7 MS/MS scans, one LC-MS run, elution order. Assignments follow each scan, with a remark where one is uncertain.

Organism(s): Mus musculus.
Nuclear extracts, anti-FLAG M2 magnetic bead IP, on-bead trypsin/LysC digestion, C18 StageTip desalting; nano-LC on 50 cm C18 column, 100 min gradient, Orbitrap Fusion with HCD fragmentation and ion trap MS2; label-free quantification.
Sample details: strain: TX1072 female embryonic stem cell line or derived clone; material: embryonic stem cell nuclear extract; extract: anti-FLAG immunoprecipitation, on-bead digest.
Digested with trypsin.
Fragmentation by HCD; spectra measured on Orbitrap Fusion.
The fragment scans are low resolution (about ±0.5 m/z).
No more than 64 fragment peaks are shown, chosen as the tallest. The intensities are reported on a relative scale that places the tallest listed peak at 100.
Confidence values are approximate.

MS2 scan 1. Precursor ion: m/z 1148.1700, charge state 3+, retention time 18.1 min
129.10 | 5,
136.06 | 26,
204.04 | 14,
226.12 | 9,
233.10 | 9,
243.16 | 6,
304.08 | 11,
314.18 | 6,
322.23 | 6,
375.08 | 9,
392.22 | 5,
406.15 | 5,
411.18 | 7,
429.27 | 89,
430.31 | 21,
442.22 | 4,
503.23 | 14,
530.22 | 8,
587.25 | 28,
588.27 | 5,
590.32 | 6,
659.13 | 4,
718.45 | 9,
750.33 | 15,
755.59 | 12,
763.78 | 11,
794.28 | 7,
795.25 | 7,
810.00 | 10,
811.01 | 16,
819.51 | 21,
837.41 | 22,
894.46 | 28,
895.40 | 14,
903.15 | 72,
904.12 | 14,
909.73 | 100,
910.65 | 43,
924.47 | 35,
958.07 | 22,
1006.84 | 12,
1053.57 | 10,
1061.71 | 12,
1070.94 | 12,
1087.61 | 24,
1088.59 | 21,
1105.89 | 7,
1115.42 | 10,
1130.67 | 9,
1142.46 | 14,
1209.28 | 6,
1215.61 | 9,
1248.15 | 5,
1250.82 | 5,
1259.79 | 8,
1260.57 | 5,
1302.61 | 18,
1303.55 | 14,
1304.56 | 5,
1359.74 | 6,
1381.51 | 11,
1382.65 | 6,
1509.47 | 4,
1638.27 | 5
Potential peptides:
1) ASYSSGYQSHQGQQQ(deam)PYNQSQYSSYGTPQGK [very weak]
2) ASYSSGYQSHQGQQQPYN(deam)QSQYSSYGTPQGK [very weak]
3) ASYSSGYQSHQGQQQPYNQSQYSSYGTPQGK picked at isotope +1 [very weak]
4) ASYSSGYQSHQGQQQPYNQ(deam)SQYSSYGTPQGK [very weak]
Assigned peaks (best match):
129.10 | 5 "y1-H2O+",
136.06 | 26 "imm. Y",
204.04 | 14 "y2+",
226.12 | 9 "?",
233.10 | 9 "?",
243.16 | 6 "?",
304.08 | 11 "b3-H2O+",
314.18 | 6 "y3-H2O+",
322.23 | 6 "b3+",
375.08 | 9 "?",
392.22 | 5 "?",
406.15 | 5 "?",
411.18 | 7 "y4-H2O+",
429.27 | 89 "y4+",
430.31 | 21 "y4+ isotope",
442.22 | 4 "?",
503.23 | 14 "?",
530.22 | 8 "y5+",
587.25 | 28 "y6+",
588.27 | 5 "y6+ isotope",
590.32 | 6 "?",
659.13 | 4 "?",
718.45 | 9 "?",
750.33 | 15 "y7+",
755.59 | 12 "b14++",
763.78 | 11 "?",
794.28 | 7 "?",
795.25 | 7 "?",
810.00 | 10 "?",
811.01 | 16 "b15-H2O++",
819.51 | 21 "?",
837.41 | 22 "y8+",
894.46 | 28 "?",
895.40 | 14 "?",
903.15 | 72 "y16++",
904.12 | 14 "?",
909.73 | 100 "y24+++",
910.65 | 43 "?",
924.47 | 35 "y9+",
958.07 | 22 "?",
1006.84 | 12 "b18++",
1053.57 | 10 "?",
1061.71 | 12 "?",
1070.94 | 12 "b19++",
1087.61 | 24 "y10+",
1088.59 | 21 "y10+ isotope",
1105.89 | 7 "?",
1115.42 | 10 "?",
1130.67 | 9 "?",
1142.46 | 14 "parent-H2O+++",
1209.28 | 6 "?",
1215.61 | 9 "y11+",
1248.15 | 5 "?",
1250.82 | 5 "?",
1259.79 | 8 "?",
1260.57 | 5 "?",
1302.61 | 18 "y12+",
1303.55 | 14 "?",
1304.56 | 5 "?",
1359.74 | 6 "?",
1381.51 | 11 "b13+",
1382.65 | 6 "b13+ isotope",
1509.47 | 4 "?",
1638.27 | 5 "?"

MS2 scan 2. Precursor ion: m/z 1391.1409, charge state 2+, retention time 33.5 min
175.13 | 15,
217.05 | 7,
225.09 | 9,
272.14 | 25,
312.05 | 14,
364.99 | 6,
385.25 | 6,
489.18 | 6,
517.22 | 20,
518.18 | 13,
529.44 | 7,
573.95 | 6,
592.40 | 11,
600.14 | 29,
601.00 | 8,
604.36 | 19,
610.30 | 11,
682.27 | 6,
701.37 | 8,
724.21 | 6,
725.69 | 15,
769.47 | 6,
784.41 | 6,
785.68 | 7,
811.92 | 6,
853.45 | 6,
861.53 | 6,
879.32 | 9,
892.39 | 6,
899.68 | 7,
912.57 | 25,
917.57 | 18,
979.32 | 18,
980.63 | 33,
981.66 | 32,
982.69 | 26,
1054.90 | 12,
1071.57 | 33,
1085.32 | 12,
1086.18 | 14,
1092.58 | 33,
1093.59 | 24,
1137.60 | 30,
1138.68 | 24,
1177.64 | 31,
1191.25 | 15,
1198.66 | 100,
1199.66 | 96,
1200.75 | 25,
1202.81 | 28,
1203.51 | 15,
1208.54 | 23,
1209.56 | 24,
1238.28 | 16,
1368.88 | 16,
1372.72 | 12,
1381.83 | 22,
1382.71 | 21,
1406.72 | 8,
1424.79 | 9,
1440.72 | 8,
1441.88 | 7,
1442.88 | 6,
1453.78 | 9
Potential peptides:
1) SHSAGGLQDTATNSPFSSGSSVTSPSGTR picked at isotope +1 [strong]
Mods: none | Monoisotopic mass: 2779.2645 Da | Backbone bonds with an ion: 10 of 28 | Protein: Neuron navigator 2 (Nav2, V9GXT3)
Assigned peaks:
175.13 | 15 "y1+",
217.05 | 7 "?",
225.09 | 9 "b2+",
272.14 | 25 "?",
312.05 | 14 "b3+",
364.99 | 6 "b4-H2O+",
385.25 | 6 "?",
489.18 | 6 "?",
517.22 | 20 "y5+",
518.18 | 13 "?",
529.44 | 7 "?",
573.95 | 6 "?",
592.40 | 11 "b7-H2O+",
600.14 | 29 "?",
601.00 | 8 "?",
604.36 | 19 "y6+",
610.30 | 11 "b7+",
682.27 | 6 "?",
701.37 | 8 "?",
724.21 | 6 "?",
725.69 | 15 "?",
769.47 | 6 "?",
784.41 | 6 "?",
785.68 | 7 "?",
811.92 | 6 "?",
853.45 | 6 "b9+",
861.53 | 6 "?",
879.32 | 9 "?",
892.39 | 6 "?",
899.68 | 7 "?",
912.57 | 25 "?",
917.57 | 18 "?",
979.32 | 18 "?",
980.63 | 33 "?",
981.66 | 32 "?",
982.69 | 26 "?",
1054.90 | 12 "?",
1071.57 | 33 "?",
1085.32 | 12 "?",
1086.18 | 14 "y22++",
1092.58 | 33 "?",
1093.59 | 24 "?",
1137.60 | 30 "?",
1138.68 | 24 "?",
1177.64 | 31 "?",
1191.25 | 15 "?",
1198.66 | 100 "?",
1199.66 | 96 "?",
1200.75 | 25 "?",
1202.81 | 28 "?",
1203.51 | 15 "?",
1208.54 | 23 "?",
1209.56 | 24 "y13+",
1238.28 | 16 "?",
1368.88 | 16 "?",
1372.72 | 12 "?",
1381.83 | 22 "parent-H2O++",
1382.71 | 21 "?",
1406.72 | 8 "b15-H2O+",
1424.79 | 9 "b15+",
1440.72 | 8 "?",
1441.88 | 7 "?",
1442.88 | 6 "?",
1453.78 | 9 "y15+"

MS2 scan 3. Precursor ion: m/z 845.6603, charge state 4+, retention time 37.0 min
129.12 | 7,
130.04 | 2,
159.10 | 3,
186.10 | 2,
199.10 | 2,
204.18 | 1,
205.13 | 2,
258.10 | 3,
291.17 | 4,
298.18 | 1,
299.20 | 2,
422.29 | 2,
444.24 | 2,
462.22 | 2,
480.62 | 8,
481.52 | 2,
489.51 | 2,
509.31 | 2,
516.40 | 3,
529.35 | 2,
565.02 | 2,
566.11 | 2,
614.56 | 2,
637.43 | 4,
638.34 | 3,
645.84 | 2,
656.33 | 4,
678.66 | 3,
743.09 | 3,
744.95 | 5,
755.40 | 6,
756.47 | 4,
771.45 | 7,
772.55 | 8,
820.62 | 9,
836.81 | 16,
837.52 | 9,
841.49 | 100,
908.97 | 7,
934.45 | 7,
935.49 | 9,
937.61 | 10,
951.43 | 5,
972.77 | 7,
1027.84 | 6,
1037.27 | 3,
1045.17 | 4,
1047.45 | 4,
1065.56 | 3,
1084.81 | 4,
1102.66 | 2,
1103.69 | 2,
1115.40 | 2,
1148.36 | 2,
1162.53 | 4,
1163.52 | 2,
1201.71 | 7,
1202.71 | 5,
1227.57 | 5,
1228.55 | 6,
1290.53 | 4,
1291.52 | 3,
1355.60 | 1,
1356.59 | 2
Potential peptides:
1) QGLLDKHGKPTDNTPATWKQDYIDYSDSGK picked at isotope +1 [moderate]
2) QGLLDKHGKPTDN(deam)TPATWKQDYIDYSDSGK [very weak]
The 1 Da shift has two readings: isotope or deamidation.
Assigned peaks (best match):
129.12 | 7 "y1-H2O+",
130.04 | 2 "?",
159.10 | 3 "imm. W",
186.10 | 2 "?",
199.10 | 2 "?",
204.18 | 1 "?",
205.13 | 2 "?",
258.10 | 3 "?",
291.17 | 4 "y3+",
298.18 | 1 "?",
299.20 | 2 "b3+",
422.29 | 2 "?",
444.24 | 2 "?",
462.22 | 2 "?",
480.62 | 8 "?",
481.52 | 2 "?",
489.51 | 2 "b9++",
509.31 | 2 "?",
516.40 | 3 "?",
529.35 | 2 "?",
565.02 | 2 "?",
566.11 | 2 "?",
614.56 | 2 "?",
637.43 | 4 "b6-H2O+",
638.34 | 3 "?",
645.84 | 2 "?",
656.33 | 4 "y6+",
678.66 | 3 "?",
743.09 | 3 "?",
744.95 | 5 "?",
755.40 | 6 "?",
756.47 | 4 "?",
771.45 | 7 "y7+",
772.55 | 8 "?",
820.62 | 9 "?",
836.81 | 16 "?",
837.52 | 9 "b16++",
841.49 | 100 "?",
908.97 | 7 "?",
934.45 | 7 "?",
935.49 | 9 "?",
937.61 | 10 "y16++",
951.43 | 5 "?",
972.77 | 7 "?",
1027.84 | 6 "?",
1037.27 | 3 "?",
1045.17 | 4 "?",
1047.45 | 4 "y9+",
1065.56 | 3 "?",
1084.81 | 4 "?",
1102.66 | 2 "?",
1103.69 | 2 "?",
1115.40 | 2 "?",
1148.36 | 2 "?",
1162.53 | 4 "y10+",
1163.52 | 2 "y10+ isotope",
1201.71 | 7 "y21++",
1202.71 | 5 "?",
1227.57 | 5 "?",
1228.55 | 6 "?",
1290.53 | 4 "?",
1291.52 | 3 "?",
1355.60 | 1 "?",
1356.59 | 2 "?"

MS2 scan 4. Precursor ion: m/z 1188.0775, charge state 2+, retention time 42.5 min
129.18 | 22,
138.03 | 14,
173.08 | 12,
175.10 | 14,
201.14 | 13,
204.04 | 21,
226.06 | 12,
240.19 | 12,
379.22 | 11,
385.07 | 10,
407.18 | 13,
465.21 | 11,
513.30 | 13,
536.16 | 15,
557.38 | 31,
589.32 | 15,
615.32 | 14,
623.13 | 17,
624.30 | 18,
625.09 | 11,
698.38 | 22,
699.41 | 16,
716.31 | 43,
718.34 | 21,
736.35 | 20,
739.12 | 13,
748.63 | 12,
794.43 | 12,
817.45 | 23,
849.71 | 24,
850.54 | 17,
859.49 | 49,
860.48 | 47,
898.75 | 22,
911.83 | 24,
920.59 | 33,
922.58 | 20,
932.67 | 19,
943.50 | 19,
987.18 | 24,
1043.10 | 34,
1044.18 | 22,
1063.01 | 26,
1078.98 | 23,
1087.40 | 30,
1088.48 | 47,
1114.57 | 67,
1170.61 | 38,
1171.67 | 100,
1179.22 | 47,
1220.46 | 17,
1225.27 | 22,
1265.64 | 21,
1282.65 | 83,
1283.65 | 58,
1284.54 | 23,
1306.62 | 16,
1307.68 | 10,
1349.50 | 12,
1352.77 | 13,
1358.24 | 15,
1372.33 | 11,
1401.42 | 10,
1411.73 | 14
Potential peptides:
1) SIYGDAEVQEPAPSLTPSRGDGK picked at isotope +1 [weak]
2) SIYGDAEVQ(deam)EPAPSLTPSRGDGK [very weak]
The 1 Da shift has two readings: isotope or deamidation.
Protein: MISP family member 3 (Misp3, A0A087WQ89)
Assigned peaks (best match):
129.18 | 22 "y1-H2O+",
138.03 | 14 "?",
173.08 | 12 "a2+",
175.10 | 14 "?",
201.14 | 13 "b2+",
204.04 | 21 "y2+",
226.06 | 12 "?",
240.19 | 12 "?",
379.22 | 11 "?",
385.07 | 10 "?",
407.18 | 13 "?",
465.21 | 11 "?",
513.30 | 13 "?",
536.16 | 15 "b5+",
557.38 | 31 "?",
589.32 | 15 "b6-H2O+",
615.32 | 14 "?",
623.13 | 17 "?",
624.30 | 18 "?",
625.09 | 11 "?",
698.38 | 22 "y7-H2O+",
699.41 | 16 "?",
716.31 | 43 "y7+",
718.34 | 21 "b7-H2O+",
736.35 | 20 "b7+",
739.12 | 13 "?",
748.63 | 12 "?",
794.43 | 12 "?",
817.45 | 23 "y8+ or b8-H2O+",
849.71 | 24 "?",
850.54 | 17 "?",
859.49 | 49 "?",
860.48 | 47 "?",
898.75 | 22 "?",
911.83 | 24 "?",
920.59 | 33 "?",
922.58 | 20 "?",
932.67 | 19 "?",
943.50 | 19 "?",
987.18 | 24 "?",
1043.10 | 34 "?",
1044.18 | 22 "?",
1063.01 | 26 "?",
1078.98 | 23 "?",
1087.40 | 30 "?",
1088.48 | 47 "?",
1114.57 | 67 "y11+",
1170.61 | 38 "?",
1171.67 | 100 "?",
1179.22 | 47 "?",
1220.46 | 17 "?",
1225.27 | 22 "?",
1265.64 | 21 "y13-NH3+",
1282.65 | 83 "y13+",
1283.65 | 58 "y13+ isotope",
1284.54 | 23 "?",
1306.62 | 16 "?",
1307.68 | 10 "?",
1349.50 | 12 "?",
1352.77 | 13 "?",
1358.24 | 15 "?",
1372.33 | 11 "?",
1401.42 | 10 "?",
1411.73 | 14 "y14+"

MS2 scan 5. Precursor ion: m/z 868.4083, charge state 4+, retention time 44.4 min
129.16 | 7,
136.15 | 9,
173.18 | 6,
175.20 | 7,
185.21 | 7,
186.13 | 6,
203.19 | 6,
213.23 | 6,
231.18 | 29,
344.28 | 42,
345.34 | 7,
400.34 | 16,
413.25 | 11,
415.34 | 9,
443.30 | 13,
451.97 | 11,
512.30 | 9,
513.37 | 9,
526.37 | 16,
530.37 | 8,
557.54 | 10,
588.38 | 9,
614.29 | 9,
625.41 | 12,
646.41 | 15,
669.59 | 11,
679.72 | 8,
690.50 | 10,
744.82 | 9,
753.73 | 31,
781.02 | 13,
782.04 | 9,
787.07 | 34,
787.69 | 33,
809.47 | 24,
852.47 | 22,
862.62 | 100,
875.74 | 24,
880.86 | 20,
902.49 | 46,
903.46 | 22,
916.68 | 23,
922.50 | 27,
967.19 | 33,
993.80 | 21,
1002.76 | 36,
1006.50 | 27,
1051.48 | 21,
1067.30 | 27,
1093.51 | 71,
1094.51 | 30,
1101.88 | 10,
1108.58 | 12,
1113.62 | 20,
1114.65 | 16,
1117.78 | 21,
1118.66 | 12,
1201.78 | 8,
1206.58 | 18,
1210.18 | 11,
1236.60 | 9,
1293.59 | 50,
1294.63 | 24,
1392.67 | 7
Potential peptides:
1) TRSWDYIEGQTEATATVNSESQIPDSNGERK picked at isotope +1 [very strong]
Mods: none | Monoisotopic mass: 3468.6029 Da | Backbone bonds with an ion: 15 of 30 | Protein: Rho GTPase-activating protein 21 (Arhgap21, Q6DFV3)
Assigned peaks:
129.16 | 7 "y1-H2O+",
136.15 | 9 "imm. Y",
173.18 | 6 "b3++",
175.20 | 7 "?",
185.21 | 7 "?",
186.13 | 6 "?",
203.19 | 6 "?",
213.23 | 6 "?",
231.18 | 29 "?",
344.28 | 42 "?",
345.34 | 7 "?",
400.34 | 16 "?",
413.25 | 11 "?",
415.34 | 9 "y3-NH3+",
443.30 | 13 "?",
451.97 | 11 "y8++",
512.30 | 9 "?",
513.37 | 9 "b4-H2O+",
526.37 | 16 "b8++",
530.37 | 8 "?",
557.54 | 10 "?",
588.38 | 9 "?",
614.29 | 9 "?",
625.41 | 12 "?",
646.41 | 15 "b5+",
669.59 | 11 "b11++",
679.72 | 8 "?",
690.50 | 10 "y6+",
744.82 | 9 "?",
753.73 | 31 "?",
781.02 | 13 "y14++",
782.04 | 9 "?",
787.07 | 34 "?",
787.69 | 33 "?",
809.47 | 24 "b6+",
852.47 | 22 "?",
862.62 | 100 "?",
875.74 | 24 "?",
880.86 | 20 "y16++",
902.49 | 46 "y8+",
903.46 | 22 "y8+ isotope",
916.68 | 23 "y17++",
922.50 | 27 "b7+",
967.19 | 33 "y18++",
993.80 | 21 "?",
1002.76 | 36 "y19++",
1006.50 | 27 "?",
1051.48 | 21 "b8+",
1067.30 | 27 "y20++",
1093.51 | 71 "?",
1094.51 | 30 "?",
1101.88 | 10 "?",
1108.58 | 12 "b9+",
1113.62 | 20 "?",
1114.65 | 16 "?",
1117.78 | 21 "y21++",
1118.66 | 12 "?",
1201.78 | 8 "?",
1206.58 | 18 "?",
1210.18 | 11 "y23++",
1236.60 | 9 "b10+",
1293.59 | 50 "?",
1294.63 | 24 "?",
1392.67 | 7 "?"

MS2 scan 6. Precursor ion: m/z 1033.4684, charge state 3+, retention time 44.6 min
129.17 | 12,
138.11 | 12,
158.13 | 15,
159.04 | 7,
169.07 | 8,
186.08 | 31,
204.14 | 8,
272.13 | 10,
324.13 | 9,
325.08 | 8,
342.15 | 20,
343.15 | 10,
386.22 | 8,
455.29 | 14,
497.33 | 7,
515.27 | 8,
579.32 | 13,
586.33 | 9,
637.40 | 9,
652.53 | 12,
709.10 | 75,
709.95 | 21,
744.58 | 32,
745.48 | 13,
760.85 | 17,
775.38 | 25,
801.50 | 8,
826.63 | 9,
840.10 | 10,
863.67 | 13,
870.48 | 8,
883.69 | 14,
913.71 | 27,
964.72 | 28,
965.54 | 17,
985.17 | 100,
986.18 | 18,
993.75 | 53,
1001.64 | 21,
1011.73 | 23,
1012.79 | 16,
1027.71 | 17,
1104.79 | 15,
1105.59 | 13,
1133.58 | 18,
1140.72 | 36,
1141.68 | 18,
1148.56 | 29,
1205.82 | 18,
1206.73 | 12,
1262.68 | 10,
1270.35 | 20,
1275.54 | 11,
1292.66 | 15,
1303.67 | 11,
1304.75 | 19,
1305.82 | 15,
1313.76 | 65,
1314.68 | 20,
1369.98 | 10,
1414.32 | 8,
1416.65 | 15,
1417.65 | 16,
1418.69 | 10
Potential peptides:
1) NASSISQDSWEQN(deam)YAPGEGFQSAKENPR [weak]
2) NASSISQDSWEQ(deam)NYAPGEGFQSAKENPR [very weak]
3) NASSISQ(deam)DSWEQNYAPGEGFQSAKENPR [very weak]
Positional isomers that this scan does not fully resolve.
Assigned peaks (best match):
129.17 | 12 "?",
138.11 | 12 "?",
158.13 | 15 "a2+ or y1-NH3+",
159.04 | 7 "?",
169.07 | 8 "b2-NH3+",
186.08 | 31 "b2+",
204.14 | 8 "?",
272.13 | 10 "y2+",
324.13 | 9 "?",
325.08 | 8 "?",
342.15 | 20 "b4-H2O+",
343.15 | 10 "?",
386.22 | 8 "y3+",
455.29 | 14 "b5-H2O+",
497.33 | 7 "y4-H2O+",
515.27 | 8 "y4+",
579.32 | 13 "?",
586.33 | 9 "?",
637.40 | 9 "?",
652.53 | 12 "?",
709.10 | 75 "y13++",
709.95 | 21 "?",
744.58 | 32 "y14++",
745.48 | 13 "?",
760.85 | 17 "?",
775.38 | 25 "a8+",
801.50 | 8 "y7+",
826.63 | 9 "?",
840.10 | 10 "?",
863.67 | 13 "?",
870.48 | 8 "?",
883.69 | 14 "y16++",
913.71 | 27 "?",
964.72 | 28 "?",
965.54 | 17 "?",
985.17 | 100 "?",
986.18 | 18 "?",
993.75 | 53 "?",
1001.64 | 21 "?",
1011.73 | 23 "b19++ or y18++",
1012.79 | 16 "?",
1027.71 | 17 "parent-H2O+++",
1104.79 | 15 "?",
1105.59 | 13 "?",
1133.58 | 18 "y10+",
1140.72 | 36 "b21-H2O++",
1141.68 | 18 "?",
1148.56 | 29 "y20++",
1205.82 | 18 "?",
1206.73 | 12 "?",
1262.68 | 10 "y11+",
1270.35 | 20 "y22++",
1275.54 | 11 "?",
1292.66 | 15 "b24++",
1303.67 | 11 "?",
1304.75 | 19 "y23-H2O++",
1305.82 | 15 "?",
1313.76 | 65 "y23++",
1314.68 | 20 "?",
1369.98 | 10 "y24++",
1414.32 | 8 "b26++",
1416.65 | 15 "y13+",
1417.65 | 16 "y13+ isotope",
1418.69 | 10 "?"

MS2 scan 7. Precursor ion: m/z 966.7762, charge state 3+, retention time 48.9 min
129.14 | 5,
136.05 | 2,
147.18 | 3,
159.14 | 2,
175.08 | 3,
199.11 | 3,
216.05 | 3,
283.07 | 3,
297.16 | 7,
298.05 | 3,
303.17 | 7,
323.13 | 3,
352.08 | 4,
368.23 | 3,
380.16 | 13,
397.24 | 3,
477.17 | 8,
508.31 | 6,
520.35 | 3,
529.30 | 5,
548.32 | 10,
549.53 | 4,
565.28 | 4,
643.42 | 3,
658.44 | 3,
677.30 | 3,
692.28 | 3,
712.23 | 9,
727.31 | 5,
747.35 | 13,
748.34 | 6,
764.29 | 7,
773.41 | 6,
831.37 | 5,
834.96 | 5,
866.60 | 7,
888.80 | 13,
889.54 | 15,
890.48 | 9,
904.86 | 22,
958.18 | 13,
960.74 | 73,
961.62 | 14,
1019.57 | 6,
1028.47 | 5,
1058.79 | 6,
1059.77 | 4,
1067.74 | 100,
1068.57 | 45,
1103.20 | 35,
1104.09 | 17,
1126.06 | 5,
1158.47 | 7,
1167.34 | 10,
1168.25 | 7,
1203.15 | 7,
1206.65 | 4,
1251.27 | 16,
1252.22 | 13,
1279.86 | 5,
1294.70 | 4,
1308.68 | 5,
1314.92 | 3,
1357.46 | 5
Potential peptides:
1) QGPGGPAQ(deam)APPYPGMNRTDDMMVPEQR [very weak]
2) QGPGGPAQAPPYPGMN(deam)RTDDMMVPEQR [very weak]
3) QGPGGPAQAPPYPGMNRTDDMMVPEQR picked at isotope +1 [very weak]
Assigned peaks (best match):
129.14 | 5 "?",
136.05 | 2 "imm. Y",
147.18 | 3 "?",
159.14 | 2 "?",
175.08 | 3 "y1+",
199.11 | 3 "?",
216.05 | 3 "?",
283.07 | 3 "b3+",
297.16 | 7 "?",
298.05 | 3 "?",
303.17 | 7 "y2+",
323.13 | 3 "b4-NH3+",
352.08 | 4 "?",
368.23 | 3 "?",
380.16 | 13 "b5-NH3+ or y6++",
397.24 | 3 "b5+",
477.17 | 8 "b6-NH3+",
508.31 | 6 "?",
520.35 | 3 "?",
529.30 | 5 "y4+",
548.32 | 10 "b7-NH3+",
549.53 | 4 "?",
565.28 | 4 "b7+",
643.42 | 3 "?",
658.44 | 3 "?",
677.30 | 3 "b8-NH3+",
692.28 | 3 "?",
712.23 | 9 "y18+++",
727.31 | 5 "?",
747.35 | 13 "b9-H2O+",
748.34 | 6 "?",
764.29 | 7 "?",
773.41 | 6 "?",
831.37 | 5 "?",
834.96 | 5 "?",
866.60 | 7 "?",
888.80 | 13 "y15++",
889.54 | 15 "?",
890.48 | 9 "?",
904.86 | 22 "?",
958.18 | 13 "?",
960.74 | 73 "parent-H2O+++",
961.62 | 14 "?",
1019.57 | 6 "?",
1028.47 | 5 "?",
1058.79 | 6 "?",
1059.77 | 4 "?",
1067.74 | 100 "y18++",
1068.57 | 45 "?",
1103.20 | 35 "y19++",
1104.09 | 17 "?",
1126.06 | 5 "?",
1158.47 | 7 "?",
1167.34 | 10 "y20++",
1168.25 | 7 "?",
1203.15 | 7 "y21++",
1206.65 | 4 "?",
1251.27 | 16 "y22++",
1252.22 | 13 "?",
1279.86 | 5 "?",
1294.70 | 4 "?",
1308.68 | 5 "y24++",
1314.92 | 3 "?",
1357.46 | 5 "?"